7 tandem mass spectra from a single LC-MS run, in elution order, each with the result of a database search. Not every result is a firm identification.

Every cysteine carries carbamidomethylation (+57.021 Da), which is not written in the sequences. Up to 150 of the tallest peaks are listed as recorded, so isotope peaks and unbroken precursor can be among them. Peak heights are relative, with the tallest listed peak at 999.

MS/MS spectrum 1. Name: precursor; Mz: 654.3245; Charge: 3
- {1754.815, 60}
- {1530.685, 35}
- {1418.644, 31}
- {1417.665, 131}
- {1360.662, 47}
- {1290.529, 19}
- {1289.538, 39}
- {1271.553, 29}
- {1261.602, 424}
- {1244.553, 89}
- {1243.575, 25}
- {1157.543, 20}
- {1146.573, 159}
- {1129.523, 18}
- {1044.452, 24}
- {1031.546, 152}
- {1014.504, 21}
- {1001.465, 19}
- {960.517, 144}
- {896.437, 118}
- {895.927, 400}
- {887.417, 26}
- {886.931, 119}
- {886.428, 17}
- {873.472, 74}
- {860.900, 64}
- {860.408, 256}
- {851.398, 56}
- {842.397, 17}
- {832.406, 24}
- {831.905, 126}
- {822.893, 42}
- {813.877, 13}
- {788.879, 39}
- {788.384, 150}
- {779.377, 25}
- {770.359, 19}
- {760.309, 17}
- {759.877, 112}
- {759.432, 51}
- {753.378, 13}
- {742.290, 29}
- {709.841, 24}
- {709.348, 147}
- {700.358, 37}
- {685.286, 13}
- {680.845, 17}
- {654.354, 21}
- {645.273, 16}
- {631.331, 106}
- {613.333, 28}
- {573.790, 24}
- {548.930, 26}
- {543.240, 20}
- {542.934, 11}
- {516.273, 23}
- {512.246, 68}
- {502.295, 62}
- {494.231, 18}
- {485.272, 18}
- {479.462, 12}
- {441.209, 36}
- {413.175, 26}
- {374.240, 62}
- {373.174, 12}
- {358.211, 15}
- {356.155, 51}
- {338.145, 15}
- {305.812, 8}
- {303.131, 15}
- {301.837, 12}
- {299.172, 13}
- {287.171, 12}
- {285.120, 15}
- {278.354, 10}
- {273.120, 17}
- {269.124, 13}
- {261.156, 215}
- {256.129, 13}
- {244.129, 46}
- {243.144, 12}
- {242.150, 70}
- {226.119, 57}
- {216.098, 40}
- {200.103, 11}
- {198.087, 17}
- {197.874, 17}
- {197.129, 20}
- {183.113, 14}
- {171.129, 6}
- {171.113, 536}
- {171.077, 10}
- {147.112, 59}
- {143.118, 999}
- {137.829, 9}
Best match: AVAGSGTGVDDASNKEQINK
Conf.: 0.99
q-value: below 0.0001
Cleavage: one end was not made by the enzyme
Residues whose order the peaks leave open: A1-V2
Fragment annotation:
147.112 → y1 +K
261.156 → y2 +N
374.240 → y3 +I
502.295 → y4 +Q
631.331 → y5 +E
759.432 → y6 +K
873.472 → y7 +N
960.517 → y8 +S
1031.546 → y9 +A
516.273 → y9^2
1146.573 → y10 +D
573.790 → y10^2
1261.602 → y11 +D
1360.662 → y12 +V
680.845 → y12^2
1417.665 → y13 +G
709.348 → y13^2
759.877 → y14^2 +T
788.384 → y15^2 +G
831.905 → y16^2 +S
860.408 → y17^2 +G
895.927 → y18^2 +A
171.113 → b2 +AV
242.150 → b3 +A
299.172 → b4 +G
700.358 → b9
1001.465 → b12 +DDA
244.129 → y2-17
485.272 → y4-17
243.144 → y4-17^2
613.333 → y5-18
1014.504 → y9-17
1243.575 → y11-18
1244.553 → y11-17
779.377 → y15-18^2
822.893 → y16-18^2
851.398 → y17-18^2
886.931 → y18-18^2
887.417 → y18-17^2
842.397 → b18-17^2
143.118 → a2
198.087 → internal-AGS-18
216.098 → internal-AGS
273.120 → internal-ASN
303.131 → internal-GSGT
373.174 → internal-TGVD
788.879 → y15^2 M+1
832.406 → y16^2 M+1
896.437 → y18^2 M+1

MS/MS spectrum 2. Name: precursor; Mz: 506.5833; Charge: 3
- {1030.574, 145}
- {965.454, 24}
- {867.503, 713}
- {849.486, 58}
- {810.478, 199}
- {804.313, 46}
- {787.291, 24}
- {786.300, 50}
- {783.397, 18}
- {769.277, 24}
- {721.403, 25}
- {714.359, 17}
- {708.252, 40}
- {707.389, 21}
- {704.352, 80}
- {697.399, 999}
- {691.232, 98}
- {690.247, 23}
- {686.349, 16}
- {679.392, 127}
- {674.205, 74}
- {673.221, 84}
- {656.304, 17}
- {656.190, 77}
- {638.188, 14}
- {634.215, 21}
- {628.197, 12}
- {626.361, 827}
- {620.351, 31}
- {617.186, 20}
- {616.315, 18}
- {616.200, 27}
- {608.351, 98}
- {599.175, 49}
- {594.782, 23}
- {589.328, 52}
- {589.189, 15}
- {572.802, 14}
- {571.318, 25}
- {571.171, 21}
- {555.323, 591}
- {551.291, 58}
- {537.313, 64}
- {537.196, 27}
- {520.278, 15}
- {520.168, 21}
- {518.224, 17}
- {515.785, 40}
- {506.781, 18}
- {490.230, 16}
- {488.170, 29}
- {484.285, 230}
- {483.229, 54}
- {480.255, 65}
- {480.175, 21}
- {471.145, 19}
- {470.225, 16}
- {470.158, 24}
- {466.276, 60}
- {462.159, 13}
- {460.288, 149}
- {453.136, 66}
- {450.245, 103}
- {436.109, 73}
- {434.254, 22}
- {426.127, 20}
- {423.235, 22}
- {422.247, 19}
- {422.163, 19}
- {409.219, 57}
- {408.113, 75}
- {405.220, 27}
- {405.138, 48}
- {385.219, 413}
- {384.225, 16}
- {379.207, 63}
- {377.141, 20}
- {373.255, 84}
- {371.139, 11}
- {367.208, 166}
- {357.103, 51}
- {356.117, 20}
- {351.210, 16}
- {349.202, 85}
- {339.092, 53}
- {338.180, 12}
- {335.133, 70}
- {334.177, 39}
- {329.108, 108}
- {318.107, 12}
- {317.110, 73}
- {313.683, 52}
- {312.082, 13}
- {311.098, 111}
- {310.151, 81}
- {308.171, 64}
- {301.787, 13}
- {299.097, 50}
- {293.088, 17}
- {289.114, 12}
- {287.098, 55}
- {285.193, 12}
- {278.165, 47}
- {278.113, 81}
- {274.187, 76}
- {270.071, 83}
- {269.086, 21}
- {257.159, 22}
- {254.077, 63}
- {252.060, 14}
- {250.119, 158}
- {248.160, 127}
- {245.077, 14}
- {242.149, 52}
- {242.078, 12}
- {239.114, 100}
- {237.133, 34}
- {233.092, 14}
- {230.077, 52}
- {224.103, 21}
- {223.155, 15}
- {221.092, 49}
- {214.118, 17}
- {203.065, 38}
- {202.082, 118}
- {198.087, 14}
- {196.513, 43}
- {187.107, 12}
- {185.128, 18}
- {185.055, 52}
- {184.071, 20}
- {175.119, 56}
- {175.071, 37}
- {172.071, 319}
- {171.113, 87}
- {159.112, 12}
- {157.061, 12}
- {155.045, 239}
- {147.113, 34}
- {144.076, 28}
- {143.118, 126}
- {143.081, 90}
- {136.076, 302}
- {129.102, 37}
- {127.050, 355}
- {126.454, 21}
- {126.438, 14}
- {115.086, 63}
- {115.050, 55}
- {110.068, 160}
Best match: GNDSNYGLAAAVHTK
Conf.: 0.99
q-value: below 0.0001
Cleavage: one end was not made by the enzyme
Residues whose order the peaks leave open: G1-N2
Fragment annotation:
147.113 → y1 +K
248.160 → y2 +T
385.219 → y3 +H
484.285 → y4 +V
555.323 → y5 +A
278.165 → y5^2
626.361 → y6 +A
313.683 → y6^2
697.399 → y7 +A
349.202 → y7^2
810.478 → y8 +L
867.503 → y9 +G
434.254 → y9^2
1030.574 → y10 +Y
515.785 → y10^2
572.802 → y11^2 +N
172.071 → b2 +GN
287.098 → b3 +D
488.170 → b5 +SN
708.252 → b7 +YG
129.102 → y1-18
367.208 → y3-18
466.276 → y4-18
537.313 → y5-18
608.351 → y6-18
679.392 → y7-18
849.486 → y9-18
155.045 → b2-17
269.086 → b3-18
270.071 → b3-17
356.117 → b4-18
357.103 → b4-17
470.158 → b5-18
471.145 → b5-17
634.215 → b6-17
690.247 → b7-18
691.232 → b7-17
804.313 → b8-17
144.076 → a2
115.086 → internal-AA-28
143.081 → internal-AA
143.118 → internal-GL-28
171.113 → internal-GL
175.071 → internal-DS-28
184.071 → internal-SN-18
185.055 → internal-DS-18
185.128 → internal-LA
202.082 → internal-SN
203.065 → internal-DS
214.118 → internal-AAA
221.092 → internal-YG
230.077 → internal-ND
237.133 → internal-VH
239.114 → internal-HT
242.149 → internal-GLA
250.119 → internal-NY-28
278.113 → internal-NY
299.097 → internal-NDS-18
308.171 → internal-AVH
317.110 → internal-NDS
334.177 → internal-YGL
335.133 → internal-NYG
338.180 → internal-VHT
379.207 → internal-AAVH
409.219 → internal-AVHT
422.163 → internal-SNYG
480.175 → internal-DSNY
136.076 → imm. Y

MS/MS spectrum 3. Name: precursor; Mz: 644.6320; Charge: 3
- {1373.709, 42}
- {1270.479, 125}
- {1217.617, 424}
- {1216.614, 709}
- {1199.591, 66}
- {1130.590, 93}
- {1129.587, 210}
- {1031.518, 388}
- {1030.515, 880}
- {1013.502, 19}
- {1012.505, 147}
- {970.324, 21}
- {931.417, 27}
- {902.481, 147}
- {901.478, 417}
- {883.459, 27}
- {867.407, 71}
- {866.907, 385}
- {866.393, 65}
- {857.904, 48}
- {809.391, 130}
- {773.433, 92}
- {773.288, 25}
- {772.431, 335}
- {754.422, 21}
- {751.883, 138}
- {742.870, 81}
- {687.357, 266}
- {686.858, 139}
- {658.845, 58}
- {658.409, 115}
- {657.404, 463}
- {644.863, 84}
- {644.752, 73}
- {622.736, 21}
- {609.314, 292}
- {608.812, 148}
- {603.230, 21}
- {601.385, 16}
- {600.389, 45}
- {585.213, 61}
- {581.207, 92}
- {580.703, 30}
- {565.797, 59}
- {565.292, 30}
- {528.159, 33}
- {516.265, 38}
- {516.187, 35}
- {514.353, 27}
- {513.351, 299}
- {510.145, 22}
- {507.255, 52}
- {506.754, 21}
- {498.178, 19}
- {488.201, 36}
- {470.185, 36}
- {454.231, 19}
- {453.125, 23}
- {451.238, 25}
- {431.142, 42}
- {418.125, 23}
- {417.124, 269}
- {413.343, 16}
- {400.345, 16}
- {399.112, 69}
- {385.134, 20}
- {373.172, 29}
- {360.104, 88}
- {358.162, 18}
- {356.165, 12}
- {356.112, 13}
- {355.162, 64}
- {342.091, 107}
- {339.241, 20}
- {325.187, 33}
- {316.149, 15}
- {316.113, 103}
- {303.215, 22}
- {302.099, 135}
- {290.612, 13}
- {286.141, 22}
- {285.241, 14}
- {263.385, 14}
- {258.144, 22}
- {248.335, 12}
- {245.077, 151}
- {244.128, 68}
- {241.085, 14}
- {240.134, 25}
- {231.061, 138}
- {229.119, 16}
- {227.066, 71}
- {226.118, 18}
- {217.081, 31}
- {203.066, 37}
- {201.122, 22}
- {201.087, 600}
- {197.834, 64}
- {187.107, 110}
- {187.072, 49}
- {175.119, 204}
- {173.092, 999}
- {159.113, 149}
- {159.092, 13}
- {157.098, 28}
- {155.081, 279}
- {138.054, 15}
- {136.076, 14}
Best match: AEDDEGVSVEEDGS[+27.9949]PLKK
Conf.: 0.35
Lower-ranked matches: AEDDEGVSVEEDGSPLKK[+27.9949] (0.20); AEDDEGVSVEEDGSPLK[+27.9949]K (0.10)
Same sequence; the site is what is uncertain.
Fragment annotation for the first candidate:
657.404 → y6
772.431 → y7 +D
901.478 → y8 +E
451.238 → y8^2
1030.515 → y9 +E
1129.587 → y10 +V
565.292 → y10^2
1216.614 → y11 +S
608.812 → y11^2
686.858 → y13^2 +GV
866.393 → y16^2 +DDE
201.087 → b2 +AE
316.113 → b3 +D
431.142 → b4 +D
754.422 → y7-18
883.459 → y8-18
1012.505 → y9-18
506.754 → y9-18^2
507.255 → y9-17^2
1199.591 → y11-17
742.870 → y14-17^2
857.904 → y16-17^2
173.092 → a2
157.098 → internal-GV
159.113 → internal-VS-28
187.072 → internal-EG
187.107 → internal-VS
203.066 → internal-DD-28
217.081 → internal-ED-28
227.066 → internal-ED-18
229.119 → internal-VE
231.061 → internal-DD
245.077 → internal-ED
286.141 → internal-EGV
302.099 → internal-DEG
339.241 → internal-PLK
358.162 → internal-VEE
360.104 → internal-EDD
373.172 → internal-EGVS
658.409 → y6 M+1
773.433 → y7 M+1
902.481 → y8 M+1
1013.502 → y9-18 M+1
1031.518 → y9 M+1
1130.590 → y10 M+1
1217.617 → y11 M+1

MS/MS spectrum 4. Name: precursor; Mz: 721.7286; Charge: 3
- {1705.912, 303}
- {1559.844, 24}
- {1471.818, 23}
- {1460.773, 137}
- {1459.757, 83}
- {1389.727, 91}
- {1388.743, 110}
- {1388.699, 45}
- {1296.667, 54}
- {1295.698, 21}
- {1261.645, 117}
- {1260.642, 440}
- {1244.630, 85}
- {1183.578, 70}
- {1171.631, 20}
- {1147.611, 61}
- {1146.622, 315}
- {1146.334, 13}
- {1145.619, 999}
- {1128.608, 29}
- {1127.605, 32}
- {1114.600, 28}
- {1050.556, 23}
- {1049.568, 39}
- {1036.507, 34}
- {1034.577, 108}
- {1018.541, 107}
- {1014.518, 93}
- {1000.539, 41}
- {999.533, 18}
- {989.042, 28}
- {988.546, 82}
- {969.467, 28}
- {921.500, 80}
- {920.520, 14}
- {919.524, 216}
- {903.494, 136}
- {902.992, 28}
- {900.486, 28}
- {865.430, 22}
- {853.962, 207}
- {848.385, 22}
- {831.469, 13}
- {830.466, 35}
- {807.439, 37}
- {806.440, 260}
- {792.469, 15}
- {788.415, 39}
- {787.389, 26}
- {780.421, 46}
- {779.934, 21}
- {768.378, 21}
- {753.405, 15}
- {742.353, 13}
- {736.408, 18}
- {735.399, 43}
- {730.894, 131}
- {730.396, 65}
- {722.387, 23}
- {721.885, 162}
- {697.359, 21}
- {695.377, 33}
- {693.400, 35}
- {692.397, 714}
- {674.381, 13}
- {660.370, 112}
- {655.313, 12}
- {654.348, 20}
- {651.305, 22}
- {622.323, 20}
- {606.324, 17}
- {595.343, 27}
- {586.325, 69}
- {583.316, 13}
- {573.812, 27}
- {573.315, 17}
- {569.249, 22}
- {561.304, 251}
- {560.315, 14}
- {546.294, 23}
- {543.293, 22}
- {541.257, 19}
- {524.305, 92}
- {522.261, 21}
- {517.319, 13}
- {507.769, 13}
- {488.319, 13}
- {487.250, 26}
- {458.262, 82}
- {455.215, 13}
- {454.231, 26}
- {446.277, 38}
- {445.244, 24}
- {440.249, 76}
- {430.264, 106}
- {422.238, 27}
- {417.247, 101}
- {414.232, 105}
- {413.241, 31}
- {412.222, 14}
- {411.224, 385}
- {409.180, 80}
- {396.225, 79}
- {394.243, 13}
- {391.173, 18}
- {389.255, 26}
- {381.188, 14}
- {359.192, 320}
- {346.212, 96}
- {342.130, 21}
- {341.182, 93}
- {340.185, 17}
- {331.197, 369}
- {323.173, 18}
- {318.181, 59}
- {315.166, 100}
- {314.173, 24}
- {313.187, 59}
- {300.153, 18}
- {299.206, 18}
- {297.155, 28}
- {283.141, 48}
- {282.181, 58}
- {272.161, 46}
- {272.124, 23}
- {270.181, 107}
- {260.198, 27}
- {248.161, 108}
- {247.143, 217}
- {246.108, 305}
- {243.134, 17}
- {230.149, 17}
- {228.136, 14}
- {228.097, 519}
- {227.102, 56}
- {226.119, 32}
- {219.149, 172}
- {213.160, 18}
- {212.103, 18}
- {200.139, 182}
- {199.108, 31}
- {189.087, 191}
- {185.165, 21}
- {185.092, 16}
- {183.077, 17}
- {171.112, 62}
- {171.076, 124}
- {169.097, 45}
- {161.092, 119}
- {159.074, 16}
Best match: STGLVFVAKDPELNPAIYTK
Conf.: 0.99
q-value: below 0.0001
Cleavage: one end was not made by the enzyme
Residues whose order the peaks leave open: S1-T2, P11-E12, T19-K20
Fragment annotation:
248.161 → y2 +TK
411.224 → y3 +Y
524.305 → y4 +I
595.343 → y5 +A
692.397 → y6 +P
806.440 → y7 +N
919.524 → y8 +L
1145.619 → y10 +PE
573.315 → y10^2
1260.642 → y11 +D
1388.743 → y12 +K
1459.757 → y13 +A
730.396 → y13^2
779.934 → y14^2 +V
1705.912 → y15 +F
902.992 → y16^2 +V
189.087 → b2 +ST
246.108 → b3 +G
359.192 → b4 +L
458.262 → b5 +V
1018.541 → b10
230.149 → y2-18
674.381 → y6-18
1127.605 → y10-18
622.323 → y11-17^2
171.076 → b2-18
228.097 → b3-18
341.182 → b4-18
440.249 → b5-18
1000.539 → b10-18
161.092 → a2
331.197 → a4
430.264 → a5
169.097 → internal-PA
171.112 → internal-GL
185.165 → internal-LV-28
199.108 → internal-PE-28
200.139 → internal-AK
212.103 → internal-NP
213.160 → internal-LV
219.149 → internal-VF-28
227.102 → internal-PE
228.136 → internal-LN
243.134 → internal-EL
247.143 → internal-VF
270.181 → internal-GLV
272.161 → internal-TGL
282.181 → internal-PAI
283.141 → internal-NPA
299.206 → internal-VAK
315.166 → internal-AKD
318.181 → internal-FVA
340.185 → internal-PEL
342.130 → internal-DPE
346.212 → internal-VFV
396.225 → internal-LNPA
414.232 → internal-VAKD
417.247 → internal-GLVF
445.244 → internal-PAIY
446.277 → internal-FVAK
454.231 → internal-PELN
455.215 → internal-DPEL
546.294 → internal-PAIYT
693.400 → y6 M+1
807.439 → y7 M+1
920.520 → y8 M+1
1128.608 → y10-18 M+1
1146.622 → y10 M+1
1261.645 → y11 M+1

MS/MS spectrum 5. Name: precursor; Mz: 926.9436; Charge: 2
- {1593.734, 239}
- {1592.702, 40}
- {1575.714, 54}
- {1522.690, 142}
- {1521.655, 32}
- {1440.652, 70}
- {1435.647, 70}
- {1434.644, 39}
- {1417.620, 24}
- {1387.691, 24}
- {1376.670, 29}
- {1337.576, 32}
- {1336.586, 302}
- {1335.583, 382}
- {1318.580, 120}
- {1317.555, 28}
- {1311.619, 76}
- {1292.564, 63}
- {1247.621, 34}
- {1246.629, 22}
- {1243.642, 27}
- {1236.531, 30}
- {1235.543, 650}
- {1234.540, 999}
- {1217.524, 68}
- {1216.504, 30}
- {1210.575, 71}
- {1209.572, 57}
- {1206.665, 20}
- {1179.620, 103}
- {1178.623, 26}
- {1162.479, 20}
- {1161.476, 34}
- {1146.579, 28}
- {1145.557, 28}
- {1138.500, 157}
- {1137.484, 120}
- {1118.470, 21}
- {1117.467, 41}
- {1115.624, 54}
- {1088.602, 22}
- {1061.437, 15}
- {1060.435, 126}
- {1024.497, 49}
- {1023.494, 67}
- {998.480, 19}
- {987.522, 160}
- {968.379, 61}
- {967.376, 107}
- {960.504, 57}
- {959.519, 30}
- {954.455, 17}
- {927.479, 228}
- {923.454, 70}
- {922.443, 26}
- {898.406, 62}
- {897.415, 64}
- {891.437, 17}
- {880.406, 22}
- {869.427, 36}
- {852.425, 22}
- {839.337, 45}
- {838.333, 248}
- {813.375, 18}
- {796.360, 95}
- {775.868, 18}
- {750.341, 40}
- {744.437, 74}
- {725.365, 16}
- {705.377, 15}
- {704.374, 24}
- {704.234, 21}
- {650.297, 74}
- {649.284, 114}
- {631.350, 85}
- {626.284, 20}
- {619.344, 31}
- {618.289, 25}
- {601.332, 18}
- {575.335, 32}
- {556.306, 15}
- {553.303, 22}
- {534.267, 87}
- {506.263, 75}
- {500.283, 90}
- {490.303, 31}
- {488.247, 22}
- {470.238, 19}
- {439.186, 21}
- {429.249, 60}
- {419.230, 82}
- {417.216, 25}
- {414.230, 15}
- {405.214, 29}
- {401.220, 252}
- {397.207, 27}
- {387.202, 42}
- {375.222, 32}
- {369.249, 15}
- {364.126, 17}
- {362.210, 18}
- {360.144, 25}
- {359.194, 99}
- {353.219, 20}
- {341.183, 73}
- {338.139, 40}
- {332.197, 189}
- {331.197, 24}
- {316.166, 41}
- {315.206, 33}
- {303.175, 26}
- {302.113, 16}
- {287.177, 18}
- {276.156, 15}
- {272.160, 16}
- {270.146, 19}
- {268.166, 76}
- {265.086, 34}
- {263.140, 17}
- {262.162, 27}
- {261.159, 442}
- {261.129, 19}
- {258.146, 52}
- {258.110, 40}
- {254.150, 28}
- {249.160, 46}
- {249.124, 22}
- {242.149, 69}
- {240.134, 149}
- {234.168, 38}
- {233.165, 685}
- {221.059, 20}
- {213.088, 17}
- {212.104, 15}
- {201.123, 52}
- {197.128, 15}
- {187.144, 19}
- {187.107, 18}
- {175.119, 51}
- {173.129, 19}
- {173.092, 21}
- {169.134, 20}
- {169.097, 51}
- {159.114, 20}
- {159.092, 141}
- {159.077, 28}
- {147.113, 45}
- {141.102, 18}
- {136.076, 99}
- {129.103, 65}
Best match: FIASVTPGIEHDFTM[+31.9898]GV
Conf.: 0.85
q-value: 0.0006
Residues whose order the peaks leave open: F1-I2, G8-I9, H11-F13, M15-V17
Fragment annotation:
338.139 → y3 +M[+31.9898]GV
439.186 → y4 +T
838.333 → y7 +HDF
967.376 → y8 +E
1137.484 → y10 +GI
1234.540 → y11 +P
1335.583 → y12 +T
1434.644 → y13 +V
1592.702 → y15 +AS
261.159 → b2 +FI
332.197 → b3 +A
419.230 → b4 +S
619.344 → b6 +VT
1216.504 → y11-18
1317.555 → y12-18
401.220 → b4-18
500.283 → b5-18
601.332 → b6-18
233.165 → a2
159.077 → internal-AS
159.114 → internal-SV-28
169.097 → internal-SV-18
173.129 → internal-VT-28
187.107 → internal-SV
201.123 → internal-VT
221.059 → internal-M[+31.9898]G
240.134 → internal-ASV-18
249.124 → internal-FT
254.150 → internal-IAS-18
258.146 → internal-ASV
265.086 → internal-TM[+31.9898]
268.166 → internal-PGI
272.160 → internal-IAS
359.194 → internal-ASVT
397.207 → internal-PGIE
534.267 → internal-PGIEH
234.168 → a2 M+1
262.162 → b2 M+1
839.337 → y7 M+1
968.379 → y8 M+1
1235.543 → y11 M+1
1336.586 → y12 M+1

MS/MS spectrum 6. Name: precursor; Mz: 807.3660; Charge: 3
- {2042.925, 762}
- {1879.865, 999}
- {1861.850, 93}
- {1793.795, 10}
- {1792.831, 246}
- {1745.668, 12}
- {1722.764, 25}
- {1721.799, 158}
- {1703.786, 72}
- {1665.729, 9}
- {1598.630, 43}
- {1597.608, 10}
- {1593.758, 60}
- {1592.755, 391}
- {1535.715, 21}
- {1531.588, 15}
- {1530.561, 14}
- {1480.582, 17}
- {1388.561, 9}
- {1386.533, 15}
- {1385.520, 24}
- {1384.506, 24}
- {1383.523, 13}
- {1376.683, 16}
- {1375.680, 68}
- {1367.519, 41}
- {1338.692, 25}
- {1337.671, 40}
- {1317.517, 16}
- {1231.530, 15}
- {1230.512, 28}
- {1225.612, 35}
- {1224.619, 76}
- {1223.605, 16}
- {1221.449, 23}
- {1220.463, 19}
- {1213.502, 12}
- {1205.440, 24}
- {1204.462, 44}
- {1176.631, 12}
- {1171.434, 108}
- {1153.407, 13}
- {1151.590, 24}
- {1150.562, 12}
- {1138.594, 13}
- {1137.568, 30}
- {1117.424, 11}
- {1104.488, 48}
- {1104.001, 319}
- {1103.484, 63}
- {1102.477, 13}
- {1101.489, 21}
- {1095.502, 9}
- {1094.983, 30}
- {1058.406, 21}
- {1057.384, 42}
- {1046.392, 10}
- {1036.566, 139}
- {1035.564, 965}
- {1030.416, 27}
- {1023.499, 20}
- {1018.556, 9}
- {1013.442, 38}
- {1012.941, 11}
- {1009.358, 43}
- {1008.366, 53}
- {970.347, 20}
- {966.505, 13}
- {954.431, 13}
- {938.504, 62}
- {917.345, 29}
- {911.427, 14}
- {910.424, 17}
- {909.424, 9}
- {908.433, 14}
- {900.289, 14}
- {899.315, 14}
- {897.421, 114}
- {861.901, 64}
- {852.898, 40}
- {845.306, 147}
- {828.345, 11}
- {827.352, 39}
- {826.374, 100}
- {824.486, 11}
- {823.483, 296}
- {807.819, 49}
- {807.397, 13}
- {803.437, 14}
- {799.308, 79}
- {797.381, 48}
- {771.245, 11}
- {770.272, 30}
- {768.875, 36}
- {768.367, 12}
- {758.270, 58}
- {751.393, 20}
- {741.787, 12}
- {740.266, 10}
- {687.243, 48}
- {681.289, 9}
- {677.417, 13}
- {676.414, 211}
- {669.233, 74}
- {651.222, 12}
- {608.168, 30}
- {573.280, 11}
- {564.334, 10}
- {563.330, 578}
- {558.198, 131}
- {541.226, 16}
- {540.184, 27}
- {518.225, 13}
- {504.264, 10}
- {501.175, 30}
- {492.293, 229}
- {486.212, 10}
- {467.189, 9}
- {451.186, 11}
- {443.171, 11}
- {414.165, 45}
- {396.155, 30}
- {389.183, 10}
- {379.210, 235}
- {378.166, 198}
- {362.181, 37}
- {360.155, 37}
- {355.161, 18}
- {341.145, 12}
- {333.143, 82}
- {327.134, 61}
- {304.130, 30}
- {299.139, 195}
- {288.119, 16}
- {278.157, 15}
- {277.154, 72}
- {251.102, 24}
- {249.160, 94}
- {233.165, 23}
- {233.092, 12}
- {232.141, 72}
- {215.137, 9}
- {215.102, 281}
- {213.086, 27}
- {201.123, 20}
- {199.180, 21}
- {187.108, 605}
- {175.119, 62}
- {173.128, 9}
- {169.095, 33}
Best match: DVYYSAEGCD[-18.0106]KDPDFIAIFGR
Conf.: 0.45
Lower-ranked matches: DVYYSAEGCDKD[-18.0106]PDFIAIFGR (0.45)
Same sequence; the site is what is uncertain.
Fragment annotation for the first candidate:
175.119 → y1 +R
232.141 → y2 +G
379.210 → y3 +F
492.293 → y4 +I
563.330 → y5 +A
676.414 → y6 +I
823.483 → y7 +F
938.504 → y8 +D
1035.564 → y9 +P
768.367 → y13^2
1592.755 → y14 +G
1721.799 → y15 +E
1792.831 → y16 +A
1879.865 → y17 +S
2042.925 → y18 +Y
215.102 → b2 +DV
378.166 → b3 +Y
541.226 → b4 +Y
828.345 → b7 +SAE
1385.520 → b12
1597.608 → b14 +PD
799.308 → b14^2
1094.983 → b19^2
362.181 → y3-17
1703.786 → y15-18
1861.850 → y17-18
360.155 → b3-18
681.289 → b6-18
1367.519 → b12-18
1012.941 → b18-17^2
187.108 → a2
213.086 → internal-DP
233.092 → internal-YS-18
251.102 → internal-YS
288.119 → internal-SAE
299.139 → internal-YY-28
327.134 → internal-YY
341.145 → internal-D[-18.0106]KD
396.155 → internal-YYS-18
414.165 → internal-YYS
443.171 → internal-GCD[-18.0106]K
501.175 → internal-CD[-18.0106]KD
564.334 → y5 M+1
677.417 → y6 M+1
824.486 → y7 M+1
1036.566 → y9 M+1
1386.533 → b12 M+1
1593.758 → y14 M+1

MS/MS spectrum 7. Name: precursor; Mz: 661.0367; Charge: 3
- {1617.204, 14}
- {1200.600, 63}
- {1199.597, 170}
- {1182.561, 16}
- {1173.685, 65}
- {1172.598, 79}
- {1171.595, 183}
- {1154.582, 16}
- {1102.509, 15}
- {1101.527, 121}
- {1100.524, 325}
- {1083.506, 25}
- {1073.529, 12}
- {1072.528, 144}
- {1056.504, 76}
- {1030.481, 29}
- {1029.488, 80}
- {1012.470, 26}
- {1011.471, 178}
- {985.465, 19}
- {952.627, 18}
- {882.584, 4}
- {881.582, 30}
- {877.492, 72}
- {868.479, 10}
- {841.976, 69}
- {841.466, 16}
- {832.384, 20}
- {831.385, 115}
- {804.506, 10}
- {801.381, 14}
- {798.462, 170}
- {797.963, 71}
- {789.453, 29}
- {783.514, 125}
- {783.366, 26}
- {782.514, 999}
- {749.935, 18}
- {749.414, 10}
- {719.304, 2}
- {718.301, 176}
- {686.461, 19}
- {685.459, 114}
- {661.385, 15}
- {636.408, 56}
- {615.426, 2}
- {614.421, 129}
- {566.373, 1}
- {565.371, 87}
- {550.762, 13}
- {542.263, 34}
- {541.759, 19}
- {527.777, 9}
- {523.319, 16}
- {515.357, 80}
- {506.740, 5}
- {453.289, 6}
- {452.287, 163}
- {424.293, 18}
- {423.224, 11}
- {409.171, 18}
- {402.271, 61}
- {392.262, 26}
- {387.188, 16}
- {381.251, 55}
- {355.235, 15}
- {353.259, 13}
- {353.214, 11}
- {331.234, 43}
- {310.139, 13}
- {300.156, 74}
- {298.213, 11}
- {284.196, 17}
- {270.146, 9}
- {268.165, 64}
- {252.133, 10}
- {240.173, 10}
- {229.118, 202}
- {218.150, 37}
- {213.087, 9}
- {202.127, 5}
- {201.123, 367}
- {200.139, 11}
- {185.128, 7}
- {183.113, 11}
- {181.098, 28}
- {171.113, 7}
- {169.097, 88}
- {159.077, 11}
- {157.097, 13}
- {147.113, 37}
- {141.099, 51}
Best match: DLASPPDLPTAVPAVLALAK + a sodium ion in place of a proton (+21.982 Da) (site open)
Conf.: 0.90
Fragment annotation:
147.113 → y1 +K
218.150 → y2 +A
331.234 → y3 +L
402.271 → y4 +A
515.357 → y5 +L
614.421 → y6 +V
685.459 → y7 +A
782.514 → y8 +P
881.582 → y9 +V
952.627 → y10 +A
797.963 → y16^2
229.118 → b2 +DL
300.156 → b3 +A
387.188 → b4 +S
718.301 → b7 +PPD[+21.9819]
831.385 → b8 +L
1029.488 → b10 +PT
1100.524 → b11 +A
1199.597 → b12 +V
200.139 → y2-18
789.453 → y16-17^2
868.479 → y18-17^2
1011.471 → b10-18
201.123 → a2
1072.528 → a11
1171.595 → a12
159.077 → internal-AS
169.097 → internal-PA
171.113 → internal-AV
185.128 → internal-LA
252.133 → internal-PTA-18
268.165 → internal-AVP
270.146 → internal-PTA
284.196 → internal-AVL
298.213 → internal-LAL
355.235 → internal-AVLA
381.251 → internal-PAVL
452.287 → internal-PAVLA
542.263 → internal-PPD[+21.9819]LP
565.371 → internal-PAVLAL
202.127 → a2 M+1
453.289 → internal-PAVLA M+1
566.373 → internal-PAVLAL M+1
615.426 → y6 M+1
686.461 → y7 M+1
719.304 → b7 M+1
783.514 → y8 M+1
832.384 → b8 M+1
882.584 → y9 M+1
1012.470 → b10-18 M+1
1073.529 → a11 M+1
1101.527 → b11 M+1
1172.598 → a12 M+1
1200.600 → b12 M+1

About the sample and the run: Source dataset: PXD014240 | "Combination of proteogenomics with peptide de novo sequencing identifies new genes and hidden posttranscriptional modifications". The sample was obtained from Sordaria macrospora. Sample conditions: strain: R19027 (wild type); genotype: wild type; genome: PRJNA391581; material: mycelium; time: 7 days; medium: BMM liquid medium; method: trypsin digestion, pH 8. Digestion was done with trypsin.